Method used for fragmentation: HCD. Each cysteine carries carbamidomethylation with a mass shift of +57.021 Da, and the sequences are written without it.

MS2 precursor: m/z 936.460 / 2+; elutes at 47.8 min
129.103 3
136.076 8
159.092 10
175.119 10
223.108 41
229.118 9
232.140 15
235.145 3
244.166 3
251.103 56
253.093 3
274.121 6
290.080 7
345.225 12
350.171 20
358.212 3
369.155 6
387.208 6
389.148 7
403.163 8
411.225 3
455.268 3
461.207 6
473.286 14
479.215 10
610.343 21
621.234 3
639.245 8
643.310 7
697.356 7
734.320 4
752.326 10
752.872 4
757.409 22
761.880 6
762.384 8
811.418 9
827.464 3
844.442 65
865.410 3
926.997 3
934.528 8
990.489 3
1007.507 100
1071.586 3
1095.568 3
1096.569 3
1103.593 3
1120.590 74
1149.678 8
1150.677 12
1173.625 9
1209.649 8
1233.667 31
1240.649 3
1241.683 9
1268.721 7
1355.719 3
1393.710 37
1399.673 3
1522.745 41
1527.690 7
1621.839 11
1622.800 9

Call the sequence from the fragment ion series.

Precursor neutral mass is 1870.905 Da (m/z 936.460, charge state 2+).

Reading from the C-terminal end, the y series starts at water plus a proton (19.018):
y1 175.119: +156.101 = R
y2 232.140: +57.021 = G
y3 345.225: +113.085 = L/I
y4 473.286: +128.061 = Q
y5 610.343: +137.057 = H
y6 757.409: +147.066 = F
y7 844.442: +87.033 = S
y8 1007.507: +163.065 = Y
y9 1120.590: +113.083 = L/I
y10 1233.667: +113.077 = L/I
y11 1393.710: +160.043 = C(+57.02)
y12 1522.745: +129.035 = E
Delta (MH+ - last y): 349.17 = residues left unassigned

b series, read from the N-terminus, beginning at a proton (1.007):
b2 251.103: +250.096 = possibly S + Y
b3 350.171: +99.068 = V
b4 479.215: +129.044 = E
b5 639.245: +160.030 = C(+57.02)
b6 752.326: +113.081 = L/I
b7 865.410: +113.084 = L/I
b? 1527.690: +662.280 = residues left unassigned
From the last b ion up to MH+ less water: 326.21 = residues left unassigned

Combined: (250.096 Da)VECLLYSFHQLGR. These steps give only the mass of each gap. Mass does not tell L from I, so L stands for either.

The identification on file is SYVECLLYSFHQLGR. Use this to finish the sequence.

250.096: SY, 250.095 by calculation
Total: 1870.904 Da calculated, 1870.905 Da from the precursor.

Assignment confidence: 0.99
Peak labels: 136.076: imm(Y), 175.119: y1, 223.108: a2, 229.118: int VE, 232.140: y2, 251.103: b2, 274.121: int CL, 290.080: int EC, 345.225: y3, 350.171: b3, 387.208: int CLL, 389.148: int VEC, 403.163: int ECL, 461.207: b4-H2O, 473.286: y4, 479.215: b4, 610.343: y5, 621.234: b5-H2O, 639.245: b5, 697.356: y11(2+), 734.320: b6-H2O, 752.326: b6, 752.872: y12-H2O(2+), 757.409: y6, 761.880: y12(2+), 762.384: y12(2+) 13C, 811.418: y13(2+), 844.442: y7, 865.410: b7, 990.489: y8-NH3, 1007.507: y8, 1120.590: y9, 1233.667: y10, 1393.710: y11, 1522.745: y12, 1527.690: b12, 1621.839: y13